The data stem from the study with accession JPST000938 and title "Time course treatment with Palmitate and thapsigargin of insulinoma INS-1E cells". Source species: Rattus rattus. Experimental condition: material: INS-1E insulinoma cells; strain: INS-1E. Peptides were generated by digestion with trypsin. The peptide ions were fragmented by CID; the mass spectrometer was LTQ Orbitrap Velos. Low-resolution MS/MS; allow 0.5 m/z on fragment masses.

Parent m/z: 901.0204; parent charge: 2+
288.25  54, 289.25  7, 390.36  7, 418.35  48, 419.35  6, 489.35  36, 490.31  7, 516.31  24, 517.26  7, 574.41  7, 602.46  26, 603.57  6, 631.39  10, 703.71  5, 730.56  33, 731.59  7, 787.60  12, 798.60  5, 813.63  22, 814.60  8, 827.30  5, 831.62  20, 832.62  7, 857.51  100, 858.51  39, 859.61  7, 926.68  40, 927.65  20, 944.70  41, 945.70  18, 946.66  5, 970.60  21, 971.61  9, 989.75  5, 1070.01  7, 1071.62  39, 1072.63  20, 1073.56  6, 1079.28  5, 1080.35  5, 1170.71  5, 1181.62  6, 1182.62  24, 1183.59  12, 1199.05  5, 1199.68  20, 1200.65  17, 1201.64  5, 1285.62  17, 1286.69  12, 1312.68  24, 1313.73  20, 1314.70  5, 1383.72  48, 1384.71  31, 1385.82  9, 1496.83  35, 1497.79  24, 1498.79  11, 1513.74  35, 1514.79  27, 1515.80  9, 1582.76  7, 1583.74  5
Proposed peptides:
1. [iTRAQ8plex]-LALQTIPEDLDLR	99%
Mods: an iTRAQ 8-plex tag on the N-terminus
Monoisotopic mass: 1800.0300 Da
Precursor error: -2.1 ppm
Matched intensity: 79%
Observed mass: 1800.026 Da
Residues whose order the peaks leave open: P7-E8, L10-D11, L12-R13
Annotation:
288.25  y2
390.36  a1
418.35  b1
419.35  b1 M+1
489.35  b2
490.31  b2 M+1
516.31  y4
517.26  y4 M+1
574.41  a3
602.46  b3
603.57  b3 M+1
631.39  y5
730.56  b4
731.59  b4 M+1
813.63  b5-H2O
831.62  b5
832.62  b5 M+1
857.51  y7
858.51  y7 M+1
926.68  b6-H2O
944.70  b6
945.70  b6 M+1
970.60  y8
971.61  y8 M+1
1071.62  y9
1072.63  y9 M+1
1170.71  b8
1181.62  y10-H2O
1182.62  y10-NH3
1183.59  y10-NH3 M+1
1199.68  y10
1200.65  y10 M+1
1312.68  y11
1313.73  y11 M+1
1383.72  y12
1384.71  y12 M+1
1496.83  b11-NH3
1497.79  b11-NH3 M+1